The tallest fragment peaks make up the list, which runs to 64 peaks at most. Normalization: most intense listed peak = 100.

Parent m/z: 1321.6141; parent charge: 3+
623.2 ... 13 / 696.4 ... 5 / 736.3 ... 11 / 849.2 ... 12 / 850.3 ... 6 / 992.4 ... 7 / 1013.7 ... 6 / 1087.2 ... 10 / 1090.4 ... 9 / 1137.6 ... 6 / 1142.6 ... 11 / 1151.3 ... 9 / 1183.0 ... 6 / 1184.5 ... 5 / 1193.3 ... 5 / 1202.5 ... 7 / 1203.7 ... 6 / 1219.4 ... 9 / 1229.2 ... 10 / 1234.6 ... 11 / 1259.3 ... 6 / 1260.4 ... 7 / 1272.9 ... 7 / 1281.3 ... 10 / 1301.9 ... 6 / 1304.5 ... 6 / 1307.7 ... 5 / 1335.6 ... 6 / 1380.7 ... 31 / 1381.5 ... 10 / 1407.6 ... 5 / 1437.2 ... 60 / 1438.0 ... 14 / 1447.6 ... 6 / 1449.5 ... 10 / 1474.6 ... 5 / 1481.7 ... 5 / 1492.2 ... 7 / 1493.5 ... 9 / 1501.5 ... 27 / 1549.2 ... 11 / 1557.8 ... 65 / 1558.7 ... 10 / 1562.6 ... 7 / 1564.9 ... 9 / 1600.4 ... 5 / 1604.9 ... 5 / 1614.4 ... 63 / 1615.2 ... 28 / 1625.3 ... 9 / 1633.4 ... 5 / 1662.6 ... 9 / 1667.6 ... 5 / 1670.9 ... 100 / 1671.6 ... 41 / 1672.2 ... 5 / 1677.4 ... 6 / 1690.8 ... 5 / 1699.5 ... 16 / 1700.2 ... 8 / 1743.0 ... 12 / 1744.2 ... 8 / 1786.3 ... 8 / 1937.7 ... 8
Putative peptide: KEVDEIYDNLDLDDKGYFETDEIIQLLLGSSEDE (0.99)
Elemental formula: C173H264N38O68
Calculated monoisotopic mass: 3961.8368 Da
Intensity explained: 64%
Bonds covered: 18 of 33
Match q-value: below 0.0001
Protein match: EF-hand domain-containing protein (BEMITA_LOCUS13021, A0A9P0FA61)
Neutral mass: 3961.820 Da
Order taken from the database: K1-I6, Y7-D8, N9-L10, D11-L12, D14-Y17, T20-I23, D33-E34
Annotation:
623.2 ... 13 y6 / 696.4 ... 5 b6-H2O / 736.3 ... 11 y7 / 849.2 ... 12 y8 / 850.3 ... 6 y8 iso1 / 992.4 ... 7 b8 / 1013.7 ... 6 b17 2+ / 1087.2 ... 10 b18 2+ / 1090.4 ... 9 y10 / 1137.6 ... 6 unassigned / 1142.6 ... 11 b19-H2O 2+ / 1151.3 ... 9 b19 2+ / 1183.0 ... 6 unassigned / 1184.5 ... 5 unassigned / 1193.3 ... 5 unassigned / 1202.5 ... 7 unassigned / 1203.7 ... 6 unassigned / 1219.4 ... 9 b10 / 1229.2 ... 10 unassigned / 1234.6 ... 11 b32 3+ / 1259.3 ... 6 unassigned / 1260.4 ... 7 unassigned / 1272.9 ... 7 unassigned / 1281.3 ... 10 unassigned / 1301.9 ... 6 unassigned / 1304.5 ... 6 unassigned / 1307.7 ... 5 unassigned / 1335.6 ... 6 unassigned / 1380.7 ... 31 b23 2+ / 1381.5 ... 10 unassigned / 1407.6 ... 5 unassigned / 1437.2 ... 60 b24 2+ / 1438.0 ... 14 unassigned / 1447.6 ... 6 b12 / 1449.5 ... 10 unassigned / 1474.6 ... 5 unassigned / 1481.7 ... 5 unassigned / 1492.2 ... 7 b25-H2O 2+ / 1493.5 ... 9 unassigned / 1501.5 ... 27 b25 2+ / 1549.2 ... 11 b26-NH3 2+ or b26-H2O 2+ / 1557.8 ... 65 b26 2+ / 1558.7 ... 10 unassigned / 1562.6 ... 7 b13 / 1564.9 ... 9 unassigned / 1600.4 ... 5 unassigned / 1604.9 ... 5 unassigned / 1614.4 ... 63 b27 2+ / 1615.2 ... 28 unassigned / 1625.3 ... 9 y28 2+ / 1633.4 ... 5 unassigned / 1662.6 ... 9 unassigned / 1667.6 ... 5 unassigned / 1670.9 ... 100 b28 2+ / 1671.6 ... 41 unassigned / 1672.2 ... 5 unassigned / 1677.4 ... 6 unassigned / 1690.8 ... 5 unassigned / 1699.5 ... 16 b29 2+ / 1700.2 ... 8 unassigned / 1743.0 ... 12 b30 2+ / 1744.2 ... 8 unassigned / 1786.3 ... 8 b31 2+ / 1937.7 ... 8 y17

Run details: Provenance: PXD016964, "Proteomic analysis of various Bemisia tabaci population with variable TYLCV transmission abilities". The material is from Bemisia tabaci. Recorded for this sample: material: whole adult insects; medium: cotton seedlings. enzyme=trypsin. The mass spectrometer used for acquisition was LTQ Orbitrap Velos. Fragments were measured at unit resolution, so match them within 0.5 m/z.